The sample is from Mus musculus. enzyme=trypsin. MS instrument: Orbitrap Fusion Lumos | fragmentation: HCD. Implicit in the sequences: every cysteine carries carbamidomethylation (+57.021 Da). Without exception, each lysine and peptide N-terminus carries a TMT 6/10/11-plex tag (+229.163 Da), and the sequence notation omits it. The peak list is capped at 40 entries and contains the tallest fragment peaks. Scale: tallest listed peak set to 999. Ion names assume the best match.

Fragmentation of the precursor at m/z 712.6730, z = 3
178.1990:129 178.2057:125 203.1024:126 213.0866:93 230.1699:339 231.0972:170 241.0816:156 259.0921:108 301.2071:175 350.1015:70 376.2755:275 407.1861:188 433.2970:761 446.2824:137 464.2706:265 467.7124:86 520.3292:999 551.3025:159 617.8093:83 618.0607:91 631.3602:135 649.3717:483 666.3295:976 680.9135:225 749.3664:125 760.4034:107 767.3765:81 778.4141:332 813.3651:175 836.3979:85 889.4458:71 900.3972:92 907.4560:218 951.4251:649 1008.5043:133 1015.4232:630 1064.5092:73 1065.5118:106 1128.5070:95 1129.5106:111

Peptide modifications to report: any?
Yes. Mods: oxidation on M5.

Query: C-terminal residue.
Lysine, written K.

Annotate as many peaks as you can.
internal TE-28 = 203.1024, internal TE-18 = 213.0866, intact tag = 230.1699, internal TE = 231.0972, internal EE-18 = 241.0816, internal EE = 259.0921, b1 = 301.2071, internal SDM[Oxidation] = 350.1015, y1 = 376.2755, y2 = 433.2970, b2 = 464.2706, y3 = 520.3292, b3 = 551.3025, y4-18 = 631.3602, y4 = 649.3717, b4 = 666.3295, b5-64 = 749.3664, y5-18 = 760.4034, y5 = 778.4141, b5 = 813.3651, b6-64 = 836.3979, y6-18 = 889.4458, b6 = 900.3972, y6 = 907.4560, b7-64 = 951.4251, y7 = 1008.5043, b7 = 1015.4232, b8-64 = 1064.5092, b8 = 1128.5070, b8 13C = 1129.5106

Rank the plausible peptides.
1. AYSDM[Oxidation]SDLTEEESGK - 99%

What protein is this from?
Regulator of microtubule dynamics protein 3 (Rmdn3, Q3UJU9), residues 284 to 298.

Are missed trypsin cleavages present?
Missed cleavages: none.

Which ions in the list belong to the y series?
y1, y2, y3, y4, y5, y6 and y7.